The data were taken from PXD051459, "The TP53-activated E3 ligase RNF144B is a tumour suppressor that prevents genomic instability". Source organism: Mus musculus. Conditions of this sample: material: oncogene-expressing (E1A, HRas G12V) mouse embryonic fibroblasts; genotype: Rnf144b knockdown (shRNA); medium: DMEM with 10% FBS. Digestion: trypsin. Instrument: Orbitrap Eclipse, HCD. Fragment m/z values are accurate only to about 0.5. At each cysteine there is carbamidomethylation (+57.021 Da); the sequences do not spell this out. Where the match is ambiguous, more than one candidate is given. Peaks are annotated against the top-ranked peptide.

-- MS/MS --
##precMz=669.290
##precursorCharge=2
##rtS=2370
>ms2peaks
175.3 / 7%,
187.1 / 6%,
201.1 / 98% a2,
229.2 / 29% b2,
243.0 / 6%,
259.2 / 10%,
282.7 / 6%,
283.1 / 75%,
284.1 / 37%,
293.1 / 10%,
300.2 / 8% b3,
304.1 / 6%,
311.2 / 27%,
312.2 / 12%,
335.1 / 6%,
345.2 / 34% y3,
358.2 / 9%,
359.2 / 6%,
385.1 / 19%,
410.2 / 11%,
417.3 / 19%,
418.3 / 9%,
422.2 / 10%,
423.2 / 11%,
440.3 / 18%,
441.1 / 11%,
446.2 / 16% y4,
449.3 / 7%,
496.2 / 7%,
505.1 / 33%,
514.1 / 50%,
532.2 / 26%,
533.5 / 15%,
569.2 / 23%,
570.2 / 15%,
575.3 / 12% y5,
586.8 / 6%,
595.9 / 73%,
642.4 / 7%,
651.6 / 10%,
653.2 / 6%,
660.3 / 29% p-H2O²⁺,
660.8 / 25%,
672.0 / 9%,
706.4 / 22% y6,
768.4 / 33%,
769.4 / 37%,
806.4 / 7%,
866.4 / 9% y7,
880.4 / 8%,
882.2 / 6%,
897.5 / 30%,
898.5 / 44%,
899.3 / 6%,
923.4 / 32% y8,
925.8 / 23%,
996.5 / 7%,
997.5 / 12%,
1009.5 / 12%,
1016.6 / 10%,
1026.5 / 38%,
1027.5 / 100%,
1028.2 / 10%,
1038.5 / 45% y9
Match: DIADGCMETPTK (confidence 99%)
Calculated mass: 1336.5639 Da
From protein: AHNAK nucleoprotein 2 (Ahnak2, A0A7N9VR94)
Organism: Mus musculus
Neutral mass: 1336.565 Da